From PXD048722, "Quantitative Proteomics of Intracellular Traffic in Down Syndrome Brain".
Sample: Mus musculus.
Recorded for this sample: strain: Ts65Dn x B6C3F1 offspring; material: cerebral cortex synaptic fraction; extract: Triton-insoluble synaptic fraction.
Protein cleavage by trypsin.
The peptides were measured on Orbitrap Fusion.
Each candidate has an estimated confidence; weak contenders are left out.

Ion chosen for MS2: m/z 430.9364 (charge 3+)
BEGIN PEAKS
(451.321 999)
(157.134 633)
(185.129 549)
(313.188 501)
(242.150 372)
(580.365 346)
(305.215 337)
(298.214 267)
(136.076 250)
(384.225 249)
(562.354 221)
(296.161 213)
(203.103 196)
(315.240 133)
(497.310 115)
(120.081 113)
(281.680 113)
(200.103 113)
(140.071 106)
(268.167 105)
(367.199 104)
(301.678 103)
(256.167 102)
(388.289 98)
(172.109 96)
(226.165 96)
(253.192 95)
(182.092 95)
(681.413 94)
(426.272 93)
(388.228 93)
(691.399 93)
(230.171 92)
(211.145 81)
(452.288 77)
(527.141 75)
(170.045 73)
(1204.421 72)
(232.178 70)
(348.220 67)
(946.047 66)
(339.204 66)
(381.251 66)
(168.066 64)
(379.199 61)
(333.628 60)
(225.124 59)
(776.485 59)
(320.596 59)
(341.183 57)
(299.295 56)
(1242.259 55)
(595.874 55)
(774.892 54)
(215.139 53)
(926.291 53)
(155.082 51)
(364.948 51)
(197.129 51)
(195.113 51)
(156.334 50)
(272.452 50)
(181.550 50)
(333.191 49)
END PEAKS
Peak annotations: 451.321: y1; 157.134: a2; 185.129: b2; 313.188: int. ALQ; 580.365: y2; 305.215: tag ion; 298.214: b3; 384.225: int. ALQA; 562.354: y2-H2O; 497.310: b5; 281.680: y2-H2O++; 226.165: y1++; 681.413: y3; 426.272: b4; 776.485: y4-H2O
Suggested sequence: LALQALTEK[TMTpro] - 99%
Molecular formula: C52[13C]7H104N12[15N]2O17
Precursor mass error: -0.4 ppm
Matched intensity: 52%
Bond coverage: 7 of 8
Source protein: Cytoskeleton-associated protein 4 (Ckap4, Q8BMK4)
Taxon: Mus musculus
Observed mass: 1289.787 Da